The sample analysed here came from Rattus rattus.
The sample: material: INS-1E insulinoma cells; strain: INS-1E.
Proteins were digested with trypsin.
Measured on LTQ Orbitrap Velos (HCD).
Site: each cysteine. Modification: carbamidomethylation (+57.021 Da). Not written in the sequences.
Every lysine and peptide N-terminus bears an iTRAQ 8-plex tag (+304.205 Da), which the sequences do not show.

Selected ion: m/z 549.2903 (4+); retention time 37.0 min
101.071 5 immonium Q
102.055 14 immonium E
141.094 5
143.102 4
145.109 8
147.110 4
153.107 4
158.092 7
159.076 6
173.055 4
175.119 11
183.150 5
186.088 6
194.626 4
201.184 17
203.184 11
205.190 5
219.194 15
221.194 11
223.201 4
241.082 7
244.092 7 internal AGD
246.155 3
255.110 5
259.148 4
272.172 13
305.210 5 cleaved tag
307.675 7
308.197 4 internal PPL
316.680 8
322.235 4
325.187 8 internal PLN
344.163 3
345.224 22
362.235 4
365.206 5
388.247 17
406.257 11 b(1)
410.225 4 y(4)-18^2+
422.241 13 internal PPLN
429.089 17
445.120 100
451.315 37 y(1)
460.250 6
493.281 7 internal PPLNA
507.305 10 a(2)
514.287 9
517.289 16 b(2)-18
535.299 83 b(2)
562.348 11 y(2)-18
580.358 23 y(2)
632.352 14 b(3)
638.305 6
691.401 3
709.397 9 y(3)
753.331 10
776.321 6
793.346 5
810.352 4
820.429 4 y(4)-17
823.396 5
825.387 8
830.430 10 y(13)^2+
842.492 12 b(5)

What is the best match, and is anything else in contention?
TEPPLNASAGDQEEK - confident, 99%